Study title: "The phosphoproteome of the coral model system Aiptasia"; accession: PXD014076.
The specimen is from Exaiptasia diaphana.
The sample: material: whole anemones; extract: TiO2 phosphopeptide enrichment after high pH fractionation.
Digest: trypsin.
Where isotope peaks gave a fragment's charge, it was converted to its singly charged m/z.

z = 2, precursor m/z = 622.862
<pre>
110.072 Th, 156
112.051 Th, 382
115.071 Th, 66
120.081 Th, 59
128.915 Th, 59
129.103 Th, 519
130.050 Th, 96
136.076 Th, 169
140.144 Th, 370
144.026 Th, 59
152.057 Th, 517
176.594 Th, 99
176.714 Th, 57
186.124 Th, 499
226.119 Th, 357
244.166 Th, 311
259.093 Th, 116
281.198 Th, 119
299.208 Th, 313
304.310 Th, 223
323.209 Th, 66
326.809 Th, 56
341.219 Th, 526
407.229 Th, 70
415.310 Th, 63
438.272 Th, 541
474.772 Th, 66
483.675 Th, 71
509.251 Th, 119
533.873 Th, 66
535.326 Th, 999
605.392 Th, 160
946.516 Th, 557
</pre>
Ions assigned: 129.103 [y1-H2O] | 186.124 [b2] | 226.119 [PQ internal] | 244.166 [y2] | 281.198 [b3-H2O] | 299.208 [b3] | 323.209 [y3-H2O] | 341.219 [y3] | 438.272 [y4] | 509.251 [PQWP internal] | 535.326 [y5] | 946.516 [y8]
Likeliest peptide: GKLPQWPPPPK [99%]
PTMs: none
Elemental formula: C61H93N15O13
Cleavages seen: 6 of 10
Protein: non-specific serine/threonine protein kinase (A0A913YCT5)
Neutral mass: 1243.709 Da
Residues whose order the peaks leave open: G1-K2, P4-W6, P10-K11